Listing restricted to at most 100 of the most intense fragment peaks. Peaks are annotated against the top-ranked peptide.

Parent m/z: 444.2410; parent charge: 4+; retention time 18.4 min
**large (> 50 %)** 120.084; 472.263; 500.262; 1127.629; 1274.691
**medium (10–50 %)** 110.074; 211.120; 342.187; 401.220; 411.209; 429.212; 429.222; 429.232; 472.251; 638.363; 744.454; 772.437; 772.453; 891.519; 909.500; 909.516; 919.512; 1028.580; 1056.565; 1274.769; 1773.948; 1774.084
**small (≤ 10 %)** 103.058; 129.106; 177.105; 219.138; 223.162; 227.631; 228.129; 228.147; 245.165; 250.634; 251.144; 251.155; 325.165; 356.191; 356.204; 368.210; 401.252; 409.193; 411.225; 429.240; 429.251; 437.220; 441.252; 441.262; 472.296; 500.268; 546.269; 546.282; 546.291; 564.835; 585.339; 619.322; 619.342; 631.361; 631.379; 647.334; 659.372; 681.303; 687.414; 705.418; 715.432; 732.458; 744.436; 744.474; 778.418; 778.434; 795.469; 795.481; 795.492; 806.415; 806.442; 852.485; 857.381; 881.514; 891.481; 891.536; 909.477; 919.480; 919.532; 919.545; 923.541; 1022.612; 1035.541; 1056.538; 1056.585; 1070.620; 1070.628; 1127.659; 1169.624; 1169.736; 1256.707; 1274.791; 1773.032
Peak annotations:
219.138	y2
356.191	y3
795.481	y7
923.541	y8
1070.620	y9
1127.629	y10
1274.691	y11
228.147	b2
342.187	b3
429.222	b4
500.262	b5
250.634	b5++
647.334	b6
778.418	b14++
1256.707	y11-H2O
211.120	b2-NH3
325.165	b3-NH3
411.209	b4-H2O
472.263	a5
1773.948	precursor
110.074	Imm-H
ID: ARNSAFGFQGRLLHLS (confidence 0.99)
Modified residues: none | Chemical formula: C79H124N26O21 | Explained intensity: 42% | Backbone bonds with an ion: 10 of 15 | Source protein: Tumor necrosis factor ligand superfamily member 9 (TNFSF9, P41273) | Location: 192-207 | Protein's organism: Homo sapiens | Stretches of unproven order: A1-R2, G10-L13, L15-S16

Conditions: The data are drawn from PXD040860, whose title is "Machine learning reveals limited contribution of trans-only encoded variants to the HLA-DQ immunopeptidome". organism=Homo sapiens. Experimental condition: run type: fraction series; strain: IHW09072; material: HLA-homozygous B lymphoblastoid cells; medium: RPMI with 15% fetal bovine serum and sodium pyruvate; extract: HLA-DQ-bound peptides (SPVL3 antibody affinity eluate); fraction: RP-HPLC fraction 23. The samples were not digested with a protease. The instrument used was TripleTOF 5600.